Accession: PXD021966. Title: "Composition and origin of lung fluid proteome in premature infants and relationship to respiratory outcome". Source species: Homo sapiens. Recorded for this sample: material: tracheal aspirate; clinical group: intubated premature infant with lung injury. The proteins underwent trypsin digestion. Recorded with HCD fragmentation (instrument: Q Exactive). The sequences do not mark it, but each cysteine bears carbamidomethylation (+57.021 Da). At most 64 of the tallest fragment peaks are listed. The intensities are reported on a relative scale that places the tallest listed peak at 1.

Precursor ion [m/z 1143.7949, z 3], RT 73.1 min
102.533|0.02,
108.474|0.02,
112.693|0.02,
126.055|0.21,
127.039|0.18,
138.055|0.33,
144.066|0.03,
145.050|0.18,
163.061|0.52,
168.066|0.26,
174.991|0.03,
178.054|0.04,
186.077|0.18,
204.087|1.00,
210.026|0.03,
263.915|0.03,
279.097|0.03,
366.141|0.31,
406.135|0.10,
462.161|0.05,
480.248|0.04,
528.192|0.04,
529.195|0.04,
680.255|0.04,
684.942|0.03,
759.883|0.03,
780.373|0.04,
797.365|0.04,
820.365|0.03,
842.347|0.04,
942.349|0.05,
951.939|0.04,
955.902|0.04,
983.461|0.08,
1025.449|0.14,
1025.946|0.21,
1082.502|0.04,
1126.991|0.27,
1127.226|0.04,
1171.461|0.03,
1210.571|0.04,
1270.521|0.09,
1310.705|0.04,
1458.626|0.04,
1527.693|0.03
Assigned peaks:
oxonium HexNAc 204.087
oxonium HexNAc fragment 138.055
oxonium HexHexNAc 366.141
Y1^2+ 1126.991
oxonium HexNAc-2H2O 168.066
Y0^2+ isotope 1025.946
oxonium HexNAc-H2O 186.077
Y0^2+ 1025.449
b11 1270.521
b8 942.349
y4 480.248
y6 780.373
oxonium Hex2HexNAc isotope 529.195
b6 680.255
oxonium Hex2HexNAc 528.192
b10 1171.461
b2 279.097
oxonium HexNAc fragment 144.066
Peptide matches:
* DYGSQEDFTQVWN[Glycan:HexNAc2Hex6]TTMK isolated at M+1: 0.90
Molecular formula: C141H214N24O72S
Theoretical neutral mass: 3427.3543 Da
Matched intensity: 61%
Backbone bonds with an ion: 6 of 16
Stretches of unproven order: D1-Y2, G3-E6, D7-F8, T9-Q10, W12-N13, T14-K17